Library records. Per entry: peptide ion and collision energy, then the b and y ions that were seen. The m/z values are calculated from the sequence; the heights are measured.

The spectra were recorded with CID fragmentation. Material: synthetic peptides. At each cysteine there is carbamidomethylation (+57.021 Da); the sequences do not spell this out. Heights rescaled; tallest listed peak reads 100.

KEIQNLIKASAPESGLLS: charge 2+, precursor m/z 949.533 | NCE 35
m/z=371.229; rel=5; annotation=b3
m/z=476.271; rel=2; annotation=y5
m/z=499.287; rel=1; annotation=b4
m/z=598.854; rel=1; annotation=b11(2+)
m/z=605.314; rel=1; annotation=y6
m/z=613.330; rel=2; annotation=b5
m/z=702.367; rel=57; annotation=y7
m/z=711.901; rel=5; annotation=b13(2+)
m/z=726.414; rel=12; annotation=b6
m/z=755.417; rel=10; annotation=b14(2+)
m/z=773.404; rel=14; annotation=y8
m/z=783.928; rel=4; annotation=b15(2+)
m/z=839.499; rel=46; annotation=b7
m/z=840.470; rel=51; annotation=b16(2+)
m/z=860.436; rel=5; annotation=y9
m/z=885.486; rel=2; annotation=y17(2+)
m/z=897.012; rel=100; annotation=b17(2+)
m/z=931.473; rel=19; annotation=y10
m/z=967.594; rel=16; annotation=b8
m/z=1038.631; rel=20; annotation=b9
m/z=1059.568; rel=29; annotation=y11
m/z=1125.663; rel=22; annotation=b10
m/z=1172.652; rel=15; annotation=y12
m/z=1196.700; rel=70; annotation=b11
m/z=1285.736; rel=4; annotation=y13
m/z=1293.753; rel=1; annotation=b12
m/z=1399.779; rel=5; annotation=y14
m/z=1422.795; rel=9; annotation=b13
m/z=1509.827; rel=1; annotation=b14
m/z=1527.838; rel=2; annotation=y15
m/z=1640.922; rel=3; annotation=y16

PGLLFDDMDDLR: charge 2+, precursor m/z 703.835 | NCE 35
m/z=268.166; rel=25; annotation=b3
m/z=288.203; rel=57; annotation=y2
m/z=381.250; rel=15; annotation=b4
m/z=382.666; rel=3; annotation=y6(2+)
m/z=403.230; rel=11; annotation=y3
m/z=513.714; rel=3; annotation=y8(2+)
m/z=518.257; rel=6; annotation=y4
m/z=528.318; rel=14; annotation=b5
m/z=570.255; rel=4; annotation=y9(2+)
m/z=626.798; rel=4; annotation=y10(2+)
m/z=643.345; rel=30; annotation=b6
m/z=649.297; rel=22; annotation=y5
m/z=655.308; rel=3; annotation=y11(2+)
m/z=758.372; rel=16; annotation=b7
m/z=764.324; rel=39; annotation=y6
m/z=879.351; rel=57; annotation=y7
m/z=889.412; rel=2; annotation=b8
m/z=1004.439; rel=14; annotation=b9
m/z=1026.420; rel=100; annotation=y8
m/z=1119.466; rel=81; annotation=b10
m/z=1139.504; rel=31; annotation=y9
m/z=1232.550; rel=2; annotation=b11
m/z=1252.588; rel=5; annotation=y10
m/z=1309.609; rel=6; annotation=y11

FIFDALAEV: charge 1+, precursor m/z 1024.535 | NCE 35
m/z=523.255; rel=3; annotation=b4
m/z=594.292; rel=8; annotation=b5
m/z=617.314; rel=2; annotation=y6
m/z=707.376; rel=28; annotation=b6
m/z=764.383; rel=2; annotation=y7
m/z=778.413; rel=51; annotation=b7
m/z=907.456; rel=100; annotation=b8

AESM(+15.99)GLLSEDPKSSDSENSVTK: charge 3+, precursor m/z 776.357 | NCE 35
m/z=435.154; rel=1; annotation=b4
m/z=591.286; rel=2; annotation=y11(2+)
m/z=605.260; rel=6; annotation=b6
m/z=639.812; rel=100; annotation=y12(2+)
m/z=681.316; rel=3; annotation=b13(2+)
m/z=697.326; rel=11; annotation=y13(2+)
m/z=718.344; rel=8; annotation=b7
m/z=761.847; rel=11; annotation=y14(2+)
m/z=764.378; rel=19; annotation=y7
m/z=805.376; rel=50; annotation=b8
m/z=861.905; rel=50; annotation=y16(2+)
m/z=879.405; rel=1; annotation=y8
m/z=918.447; rel=9; annotation=y17(2+)
m/z=934.419; rel=2; annotation=b9
m/z=947.405; rel=44; annotation=b18(2+)
m/z=966.437; rel=2; annotation=y9
m/z=1020.476; rel=13; annotation=y19(2+)
m/z=1049.446; rel=19; annotation=b10
m/z=1053.469; rel=5; annotation=y10
m/z=1063.992; rel=65; annotation=y20(2+)
m/z=1278.617; rel=4; annotation=y12

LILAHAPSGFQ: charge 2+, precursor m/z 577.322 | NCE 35
m/z=227.175; rel=24; annotation=b2
m/z=294.145; rel=14; annotation=y2
m/z=310.200; rel=4; annotation=b6(2+)
m/z=340.259; rel=6; annotation=b3
m/z=351.166; rel=7; annotation=y3
m/z=411.297; rel=3; annotation=b4
m/z=430.753; rel=5; annotation=b9(2+)
m/z=438.198; rel=5; annotation=y4
m/z=464.238; rel=36; annotation=y9(2+)
m/z=504.287; rel=29; annotation=b10(2+)
m/z=520.780; rel=15; annotation=y10(2+)
m/z=535.251; rel=30; annotation=y5
m/z=548.355; rel=12; annotation=b5
m/z=606.288; rel=10; annotation=y6
m/z=619.393; rel=35; annotation=b6
m/z=716.445; rel=3; annotation=b7
m/z=743.347; rel=13; annotation=y7
m/z=803.477; rel=16; annotation=b8
m/z=814.384; rel=27; annotation=y8
m/z=860.499; rel=19; annotation=b9
m/z=927.468; rel=83; annotation=y9
m/z=1007.567; rel=100; annotation=b10

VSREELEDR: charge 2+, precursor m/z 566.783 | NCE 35
m/z=175.119; rel=30; annotation=y1
m/z=290.146; rel=64; annotation=y2
m/z=343.209; rel=7; annotation=b3
m/z=357.693; rel=2; annotation=b6(2+)
m/z=419.188; rel=5; annotation=y3
m/z=472.251; rel=6; annotation=b4
m/z=473.733; rel=6; annotation=y7(2+)
m/z=517.249; rel=3; annotation=y8(2+)
m/z=532.273; rel=23; annotation=y4
m/z=601.294; rel=20; annotation=b5
m/z=661.315; rel=11; annotation=y5
m/z=714.378; rel=11; annotation=b6
m/z=790.358; rel=15; annotation=y6
m/z=843.421; rel=100; annotation=b7
m/z=958.448; rel=79; annotation=b8

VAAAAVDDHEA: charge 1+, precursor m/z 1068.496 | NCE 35
m/z=356.156; rel=6; annotation=y3
m/z=384.224; rel=3; annotation=b5
m/z=471.183; rel=7; annotation=y4
m/z=483.293; rel=3; annotation=b6
m/z=586.210; rel=15; annotation=y5
m/z=598.320; rel=2; annotation=b7
m/z=685.279; rel=11; annotation=y6
m/z=713.346; rel=6; annotation=b8
m/z=756.316; rel=11; annotation=y7
m/z=827.353; rel=12; annotation=y8
m/z=850.405; rel=47; annotation=b9
m/z=898.390; rel=17; annotation=y9
m/z=979.448; rel=100; annotation=b10